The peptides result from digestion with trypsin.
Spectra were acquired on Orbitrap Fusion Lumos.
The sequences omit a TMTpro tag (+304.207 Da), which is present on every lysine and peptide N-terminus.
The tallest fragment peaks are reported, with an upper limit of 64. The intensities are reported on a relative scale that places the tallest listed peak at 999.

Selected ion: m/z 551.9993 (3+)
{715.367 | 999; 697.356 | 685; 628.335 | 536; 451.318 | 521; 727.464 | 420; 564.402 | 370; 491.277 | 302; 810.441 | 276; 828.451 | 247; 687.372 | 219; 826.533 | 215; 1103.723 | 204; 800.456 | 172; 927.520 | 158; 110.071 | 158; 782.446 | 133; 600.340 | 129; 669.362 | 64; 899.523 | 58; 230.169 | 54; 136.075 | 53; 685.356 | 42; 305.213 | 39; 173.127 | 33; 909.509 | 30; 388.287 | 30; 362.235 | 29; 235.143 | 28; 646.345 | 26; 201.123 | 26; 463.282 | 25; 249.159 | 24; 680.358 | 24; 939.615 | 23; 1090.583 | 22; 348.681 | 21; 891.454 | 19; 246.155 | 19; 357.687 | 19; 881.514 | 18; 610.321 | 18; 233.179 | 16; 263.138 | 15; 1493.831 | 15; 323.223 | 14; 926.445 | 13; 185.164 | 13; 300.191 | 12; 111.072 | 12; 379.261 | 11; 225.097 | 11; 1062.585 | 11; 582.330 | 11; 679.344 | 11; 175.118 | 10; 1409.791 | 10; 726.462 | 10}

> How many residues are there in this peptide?
Peptide length = 9 residues.

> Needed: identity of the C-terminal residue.
K = lysine.

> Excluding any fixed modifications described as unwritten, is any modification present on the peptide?
No modification to report.

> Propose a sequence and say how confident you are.
GEHSIVYLK
Confidence in the match: 0.99
Other contenders: n/a

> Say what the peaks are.
451.318 y1, 564.402 y2, 727.464 y3, 826.533 y4, 939.615 y5, 362.235 b1, 491.277 b2, 628.335 b3, 715.367 b4, 828.451 b5, 927.520 b6, 1090.583 b7, 610.321 b3-18, 697.356 b4-18, 810.441 b5-18, 909.509 b6-18, 463.282 a2, 600.340 a3, 687.372 a4, 800.456 a5, 899.523 a6, 1062.585 a7, 173.127 int. SI-28, 201.123 int. SI, 225.097 int. HS, 235.143 int. VY-28, 263.138 int. VY, 300.191 int. SIV, 110.071 H immonium, 136.075 Y immonium, 305.213 tag ion

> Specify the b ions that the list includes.
b1, b2, b3, b4, b5, b6 and b7.